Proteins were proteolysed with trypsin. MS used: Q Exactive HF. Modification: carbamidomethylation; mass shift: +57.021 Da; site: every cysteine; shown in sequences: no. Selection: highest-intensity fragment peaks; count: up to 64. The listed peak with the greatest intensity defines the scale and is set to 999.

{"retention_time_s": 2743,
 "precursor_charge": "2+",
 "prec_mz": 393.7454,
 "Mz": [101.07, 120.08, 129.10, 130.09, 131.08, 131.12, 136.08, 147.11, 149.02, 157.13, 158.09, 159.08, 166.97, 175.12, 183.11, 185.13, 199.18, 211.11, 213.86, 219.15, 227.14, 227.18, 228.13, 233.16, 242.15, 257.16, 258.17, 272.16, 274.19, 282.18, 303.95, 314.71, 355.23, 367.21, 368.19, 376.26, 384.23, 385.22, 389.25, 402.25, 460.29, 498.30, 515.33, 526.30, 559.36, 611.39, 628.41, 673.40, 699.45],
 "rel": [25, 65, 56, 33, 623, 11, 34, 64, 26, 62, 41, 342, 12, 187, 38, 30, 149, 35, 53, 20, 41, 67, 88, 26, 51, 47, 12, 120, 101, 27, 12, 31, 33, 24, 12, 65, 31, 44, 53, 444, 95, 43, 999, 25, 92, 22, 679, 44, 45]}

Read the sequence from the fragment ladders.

The precursor, m/z 393.7454 with charge state 2+, has neutral mass 785.476 Da.

The y series goes from the C-terminus, and its starting value is water plus a proton (19.018):
y1 175.12: +156.10 = R
y2 274.19: +99.07 = V
y3 402.25: +128.06 = Q
y4 515.33: +113.08 = L/I
y5 628.41: +113.08 = L/I
y6 699.45: +71.04 = A
Mass difference, last y ion to MH+: 87.03 = S

Beginning at a proton (1.007), read the b ions from the N-terminus:
b2 159.08: +158.07 = a gap (could be A + S, or G + T, in either order)
b3 272.16: +113.08 = L/I

The peptide in the match is SAILQVR, at 785.476 Da by calculation. These steps cannot tell L from I.

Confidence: 0.99
Peak annotations: 175.12: y1+; 274.19: y2+; 402.25: y3+; 515.33: y4+; 258.17: y4++; 628.41: y5+; 314.71: y5++; 699.45: y6+; 159.08: b2+; 272.16: b3+; 158.09: y1-NH3+; 257.16: y2-NH3+; 384.23: y3-H2O+; 385.22: y3-NH3+; 498.30: y4-NH3+; 611.39: y5-NH3+; 131.08: a2+; 157.13: int(AI-CO); 185.13: int(AI); 199.18: int(IL-CO); 227.18: int(IL); 228.13: int(QV); 242.15: int(LQ); 355.23: int(ILQ); 101.07: Q immonium